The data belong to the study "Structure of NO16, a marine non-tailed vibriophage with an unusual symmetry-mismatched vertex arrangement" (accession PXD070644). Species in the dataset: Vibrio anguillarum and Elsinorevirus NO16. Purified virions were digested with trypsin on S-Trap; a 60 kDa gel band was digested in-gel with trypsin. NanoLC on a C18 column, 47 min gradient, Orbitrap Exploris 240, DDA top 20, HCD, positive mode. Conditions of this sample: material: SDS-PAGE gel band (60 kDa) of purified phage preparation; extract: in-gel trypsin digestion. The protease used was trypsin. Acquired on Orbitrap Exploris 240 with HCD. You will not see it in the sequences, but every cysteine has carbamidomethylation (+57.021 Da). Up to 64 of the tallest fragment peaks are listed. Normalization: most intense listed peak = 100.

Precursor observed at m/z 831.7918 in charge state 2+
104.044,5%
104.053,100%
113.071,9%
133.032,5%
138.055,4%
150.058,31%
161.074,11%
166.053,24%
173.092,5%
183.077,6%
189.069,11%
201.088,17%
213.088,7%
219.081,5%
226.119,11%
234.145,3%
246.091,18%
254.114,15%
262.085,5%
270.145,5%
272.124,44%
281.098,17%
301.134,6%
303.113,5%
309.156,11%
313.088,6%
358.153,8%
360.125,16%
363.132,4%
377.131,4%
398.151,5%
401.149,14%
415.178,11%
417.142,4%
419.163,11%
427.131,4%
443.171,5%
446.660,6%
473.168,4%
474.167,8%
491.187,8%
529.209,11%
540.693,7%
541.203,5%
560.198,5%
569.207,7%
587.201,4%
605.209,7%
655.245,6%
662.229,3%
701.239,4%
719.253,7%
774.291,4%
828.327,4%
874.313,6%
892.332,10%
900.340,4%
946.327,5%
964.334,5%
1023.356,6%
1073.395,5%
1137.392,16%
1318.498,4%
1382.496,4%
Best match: EAAM[+15.9949]PDM[+15.9949]GGMGGMGGMM, probability 95%
PTMs: oxidation on M4 and oxidation on M7; Molecular formula: C62H103N17O24S6; Bond coverage: 8 of 16; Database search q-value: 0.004; Protein match: Chaperonin GroEL (groL, A0ABD4KMS5); Measured neutral mass: 1661.569 Da; Stretches of unproven order: E1-A2, P5-G9, M13-G15
Assigned peaks:
* 104.05 = imm M
* 150.06 = y1
* 161.07 = internal GM-CO
* 173.09 = a2
* 183.08 = b2-H2O
* 189.07 = internal GM
* 201.09 = b2
* 213.09 = internal PD
* 219.08 = internal AM[+15.9949]
* 246.09 = internal GGM
* 254.11 = b3-H2O
* 262.09 = internal M[+15.9949]GG
* 272.12 = b3
* 281.10 = y2
* 303.11 = internal GGMG
* 377.13 = y4-H2O
* 401.15 = b4-H2O
* 417.14 = internal PDM[+15.9949]G
* 419.16 = b4
* 474.17 = internal PDM[+15.9949]GG
* 605.21 = internal PDM[+15.9949]GGM
* 874.31 = b9-H2O
* 892.33 = b9
* 1023.36 = b10
* 1073.40 = b12-CH4SO
* 1137.39 = b12
* 1382.50 = b15